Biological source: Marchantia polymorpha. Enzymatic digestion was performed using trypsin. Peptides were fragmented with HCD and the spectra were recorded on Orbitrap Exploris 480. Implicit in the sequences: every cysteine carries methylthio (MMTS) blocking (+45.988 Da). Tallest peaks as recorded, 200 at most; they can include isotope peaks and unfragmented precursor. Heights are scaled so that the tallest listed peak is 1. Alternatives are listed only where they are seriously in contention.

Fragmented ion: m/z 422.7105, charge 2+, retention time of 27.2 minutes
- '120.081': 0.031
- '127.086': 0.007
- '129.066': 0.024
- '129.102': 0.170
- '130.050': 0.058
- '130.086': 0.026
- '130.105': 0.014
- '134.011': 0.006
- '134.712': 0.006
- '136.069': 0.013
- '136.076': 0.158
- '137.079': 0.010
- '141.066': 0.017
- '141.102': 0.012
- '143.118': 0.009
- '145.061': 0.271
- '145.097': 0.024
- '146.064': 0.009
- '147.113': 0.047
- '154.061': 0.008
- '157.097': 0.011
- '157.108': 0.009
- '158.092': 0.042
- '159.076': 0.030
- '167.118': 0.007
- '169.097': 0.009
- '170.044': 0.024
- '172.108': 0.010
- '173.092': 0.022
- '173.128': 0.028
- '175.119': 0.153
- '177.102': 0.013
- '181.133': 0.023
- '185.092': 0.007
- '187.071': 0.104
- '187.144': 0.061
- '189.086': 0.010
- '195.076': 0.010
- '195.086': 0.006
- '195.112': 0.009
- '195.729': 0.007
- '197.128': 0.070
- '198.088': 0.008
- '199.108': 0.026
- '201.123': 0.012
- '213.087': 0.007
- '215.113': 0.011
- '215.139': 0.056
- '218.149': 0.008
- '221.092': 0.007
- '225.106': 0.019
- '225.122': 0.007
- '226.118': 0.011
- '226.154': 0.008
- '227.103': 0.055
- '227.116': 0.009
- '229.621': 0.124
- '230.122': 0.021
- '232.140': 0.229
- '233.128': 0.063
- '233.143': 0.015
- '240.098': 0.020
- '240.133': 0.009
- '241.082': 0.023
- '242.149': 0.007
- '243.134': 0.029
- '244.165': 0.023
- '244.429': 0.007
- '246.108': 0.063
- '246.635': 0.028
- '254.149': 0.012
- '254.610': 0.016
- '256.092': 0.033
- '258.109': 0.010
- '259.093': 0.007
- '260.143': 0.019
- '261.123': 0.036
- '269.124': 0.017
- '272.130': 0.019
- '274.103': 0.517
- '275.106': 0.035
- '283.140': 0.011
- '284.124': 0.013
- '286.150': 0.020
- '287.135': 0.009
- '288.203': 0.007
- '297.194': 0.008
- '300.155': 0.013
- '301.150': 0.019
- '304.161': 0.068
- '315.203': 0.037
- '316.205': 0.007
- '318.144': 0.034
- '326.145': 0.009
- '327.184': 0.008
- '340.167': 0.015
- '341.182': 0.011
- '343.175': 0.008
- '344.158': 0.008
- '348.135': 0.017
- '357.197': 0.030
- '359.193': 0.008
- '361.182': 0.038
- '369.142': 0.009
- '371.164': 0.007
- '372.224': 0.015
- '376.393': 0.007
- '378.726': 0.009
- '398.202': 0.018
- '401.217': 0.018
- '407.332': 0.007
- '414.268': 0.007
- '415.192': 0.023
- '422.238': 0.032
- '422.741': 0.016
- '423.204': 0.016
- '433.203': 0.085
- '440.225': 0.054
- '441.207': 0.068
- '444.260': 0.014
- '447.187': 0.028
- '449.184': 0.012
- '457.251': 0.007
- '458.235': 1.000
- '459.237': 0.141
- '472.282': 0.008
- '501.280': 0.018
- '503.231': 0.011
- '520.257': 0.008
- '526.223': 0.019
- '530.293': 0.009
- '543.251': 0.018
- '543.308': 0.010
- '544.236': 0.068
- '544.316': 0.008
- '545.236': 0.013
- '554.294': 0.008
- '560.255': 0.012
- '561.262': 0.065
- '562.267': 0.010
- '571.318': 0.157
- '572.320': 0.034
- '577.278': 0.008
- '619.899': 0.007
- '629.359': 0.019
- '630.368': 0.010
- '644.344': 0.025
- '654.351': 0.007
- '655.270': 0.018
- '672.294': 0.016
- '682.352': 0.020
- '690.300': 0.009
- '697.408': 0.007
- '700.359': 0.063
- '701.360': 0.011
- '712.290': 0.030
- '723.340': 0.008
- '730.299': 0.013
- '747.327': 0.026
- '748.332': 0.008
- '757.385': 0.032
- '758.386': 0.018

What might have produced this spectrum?
SGEIPEGR
Estimated confidence: secure
Could also be: n/a

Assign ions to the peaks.
145.061	b2
146.064	b2 13C
157.108	y1-H2O
158.092	y1-NH3
159.076	int. GE-CO
175.119	y1
187.071	int. GE
199.108	int. PE-CO
215.113	y2-NH3
215.139	int. EI-CO
225.122	int. EI-H2O
227.103	int. PE
229.621	y4^2
230.122	y4^2 13C
232.140	y2
233.143	y2 13C
243.134	int. EI
246.108	a3
256.092	b3-H2O
274.103	b3
275.106	b3 13C
284.124	int. PEG
300.155	int. GEI
343.175	y3-H2O
344.158	y3-NH3
361.182	y3
440.225	y4-H2O
441.207	y4-NH3
458.235	y4
459.237	y4 13C
554.294	y5-NH3
571.318	y5
572.320	y5 13C
682.352	y6-H2O
700.359	y6
701.360	y6 13C
757.385	y7
758.386	y7 13C
Another precursor seems to contribute: KMPYGEQEER, charge 3, m/z 422.86; its peaks: b2 260.143, y2 304.161, b3 357.197, y3 433.203, b4 520.257, y4 561.262, b5 577.278, y5 690.300, y6 747.327